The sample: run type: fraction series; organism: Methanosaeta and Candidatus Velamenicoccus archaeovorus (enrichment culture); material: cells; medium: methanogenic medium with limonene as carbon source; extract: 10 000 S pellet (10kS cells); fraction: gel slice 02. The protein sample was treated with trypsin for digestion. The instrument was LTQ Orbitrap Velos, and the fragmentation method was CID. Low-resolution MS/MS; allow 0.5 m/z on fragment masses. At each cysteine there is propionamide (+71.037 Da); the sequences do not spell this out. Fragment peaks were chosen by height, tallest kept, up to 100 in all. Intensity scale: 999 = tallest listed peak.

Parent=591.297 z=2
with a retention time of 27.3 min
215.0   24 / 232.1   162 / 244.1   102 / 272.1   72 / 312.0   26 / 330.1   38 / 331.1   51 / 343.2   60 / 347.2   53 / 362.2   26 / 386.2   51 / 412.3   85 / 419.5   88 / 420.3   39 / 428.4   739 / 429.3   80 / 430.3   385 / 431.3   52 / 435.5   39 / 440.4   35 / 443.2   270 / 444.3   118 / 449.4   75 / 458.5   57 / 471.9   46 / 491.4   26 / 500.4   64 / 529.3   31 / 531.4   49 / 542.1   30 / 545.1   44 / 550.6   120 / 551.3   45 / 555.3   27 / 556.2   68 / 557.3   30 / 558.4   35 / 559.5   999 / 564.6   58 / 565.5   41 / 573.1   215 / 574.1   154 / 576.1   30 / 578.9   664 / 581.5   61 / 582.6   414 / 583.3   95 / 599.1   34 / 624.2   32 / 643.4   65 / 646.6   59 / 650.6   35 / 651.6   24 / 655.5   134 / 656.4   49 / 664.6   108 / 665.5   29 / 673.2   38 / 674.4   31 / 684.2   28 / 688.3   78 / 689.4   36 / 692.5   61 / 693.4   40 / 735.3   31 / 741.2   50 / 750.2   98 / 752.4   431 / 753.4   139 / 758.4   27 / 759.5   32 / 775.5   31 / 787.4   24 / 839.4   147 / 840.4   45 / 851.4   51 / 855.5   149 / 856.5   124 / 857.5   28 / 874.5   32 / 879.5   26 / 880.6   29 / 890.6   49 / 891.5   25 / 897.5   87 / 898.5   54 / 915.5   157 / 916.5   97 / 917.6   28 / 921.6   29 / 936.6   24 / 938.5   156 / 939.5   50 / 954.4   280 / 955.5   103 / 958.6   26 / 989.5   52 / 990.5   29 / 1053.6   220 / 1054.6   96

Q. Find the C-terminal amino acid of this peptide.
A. Lysine, symbol K.

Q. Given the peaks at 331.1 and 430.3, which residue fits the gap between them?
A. It works out to 99.2, which fits valine (V) (residue mass 99.1).

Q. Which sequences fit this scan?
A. KVDFM[Oxidation]DVSPK (prob. 0.99)

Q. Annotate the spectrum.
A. 244.1 (y2+), 331.1 (y3+), 343.2 (b3+), 412.3 (y4-H2O+), 430.3 (y4+), 431.3 (y4+ isotope), 582.6 (precursor-H2O++), 583.3 (precursor-NH3++), 735.3 (b6-NH3+), 752.4 (b6+), 753.4 (b6+ isotope), 839.4 (y7+), 840.4 (y7+ isotope), 851.4 (b7+), 938.5 (b8+), 939.5 (b8+ isotope), 954.4 (y8+), 955.5 (y8+ isotope), 1053.6 (y9+), 1054.6 (y9+ isotope)

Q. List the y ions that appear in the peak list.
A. y2, y3, y4, y7, y8 and y9.

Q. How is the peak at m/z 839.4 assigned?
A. The peak at m/z 839.4 comes from y7+, that is, the last 7 residues (FMDVSPK), charge 1+.

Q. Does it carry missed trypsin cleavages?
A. No cut occurred after K1, so the count is 1.